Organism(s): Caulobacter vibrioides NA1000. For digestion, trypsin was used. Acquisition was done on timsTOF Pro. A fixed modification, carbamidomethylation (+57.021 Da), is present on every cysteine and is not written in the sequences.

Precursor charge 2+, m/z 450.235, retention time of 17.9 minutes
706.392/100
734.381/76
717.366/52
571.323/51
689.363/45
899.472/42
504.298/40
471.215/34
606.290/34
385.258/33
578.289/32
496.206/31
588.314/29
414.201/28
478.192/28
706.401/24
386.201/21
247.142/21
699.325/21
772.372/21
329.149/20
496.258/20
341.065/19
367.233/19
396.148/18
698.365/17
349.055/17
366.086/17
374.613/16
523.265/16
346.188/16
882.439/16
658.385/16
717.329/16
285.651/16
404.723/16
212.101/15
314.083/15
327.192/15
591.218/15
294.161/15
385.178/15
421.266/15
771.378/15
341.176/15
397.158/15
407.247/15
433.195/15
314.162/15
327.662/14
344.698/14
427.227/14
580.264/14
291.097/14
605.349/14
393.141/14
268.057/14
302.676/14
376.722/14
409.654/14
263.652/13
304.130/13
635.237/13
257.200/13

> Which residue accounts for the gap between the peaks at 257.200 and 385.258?
A difference of 128.058 is observed; it matches glutamine (Q), residue mass 128.059.

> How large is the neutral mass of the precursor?
(m/z − 1.00728) × 2 = 898.455 Da.

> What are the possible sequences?
KKQEGYF
Certainty: probable, 95%

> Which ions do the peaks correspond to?
y2 +YF at 329.149 | y6 at 771.378 | b2 +KK at 257.200 | b3 +Q at 385.258 | b5 +EG at 571.323 | b6 +Y at 734.381 | b6-NH3 at 717.366 | a6 at 706.392 | parent at 899.472

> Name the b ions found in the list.
b2, b3, b5 and b6.

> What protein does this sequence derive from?
Sulfate adenylyltransferase subunit 2 (cysD, Q9A881), residues 305 to 311.

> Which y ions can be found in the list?
y2 and y6.